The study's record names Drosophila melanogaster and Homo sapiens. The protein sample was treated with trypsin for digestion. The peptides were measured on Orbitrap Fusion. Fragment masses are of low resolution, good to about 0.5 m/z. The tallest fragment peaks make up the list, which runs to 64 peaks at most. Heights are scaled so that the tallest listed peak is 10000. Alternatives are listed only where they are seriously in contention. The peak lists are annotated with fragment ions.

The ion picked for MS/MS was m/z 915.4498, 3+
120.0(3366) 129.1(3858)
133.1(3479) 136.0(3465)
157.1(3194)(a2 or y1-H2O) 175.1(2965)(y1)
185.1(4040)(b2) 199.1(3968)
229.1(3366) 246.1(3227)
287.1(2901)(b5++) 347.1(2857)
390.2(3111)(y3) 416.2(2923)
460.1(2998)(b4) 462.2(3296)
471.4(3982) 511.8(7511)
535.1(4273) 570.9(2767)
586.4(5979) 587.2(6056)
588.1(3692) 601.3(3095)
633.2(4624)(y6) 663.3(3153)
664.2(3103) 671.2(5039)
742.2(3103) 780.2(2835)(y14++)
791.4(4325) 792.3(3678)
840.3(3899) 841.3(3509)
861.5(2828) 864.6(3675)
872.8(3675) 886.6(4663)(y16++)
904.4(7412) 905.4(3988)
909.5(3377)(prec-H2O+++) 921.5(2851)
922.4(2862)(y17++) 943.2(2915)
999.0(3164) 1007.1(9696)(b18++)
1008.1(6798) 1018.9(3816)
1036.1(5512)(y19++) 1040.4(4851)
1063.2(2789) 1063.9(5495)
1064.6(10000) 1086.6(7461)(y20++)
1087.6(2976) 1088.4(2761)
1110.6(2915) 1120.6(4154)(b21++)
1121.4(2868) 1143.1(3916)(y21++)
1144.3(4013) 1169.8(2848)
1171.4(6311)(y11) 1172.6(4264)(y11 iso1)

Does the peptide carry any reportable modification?
Yes, as follows: carbamidomethylation on C3 and carbamidomethylation on C12.

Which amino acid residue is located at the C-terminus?
That is arginine (R).

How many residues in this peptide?
Peptide length = 25 residues.

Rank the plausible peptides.
1) IAC[+57.0215]DLTDLANVC[+57.0215]LNPDLNVAGDSKR, probability 0.99

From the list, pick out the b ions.
b2, b4, b5, b18 and b21.

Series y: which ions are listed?
y1, y3, y6, y11, y14, y16, y17, y19, y20 and y21.

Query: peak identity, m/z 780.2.
The ion observed at m/z 780.2 is y14++. It represents the last 14 residues (CLNPDLNVAGDSKR), charge 2+.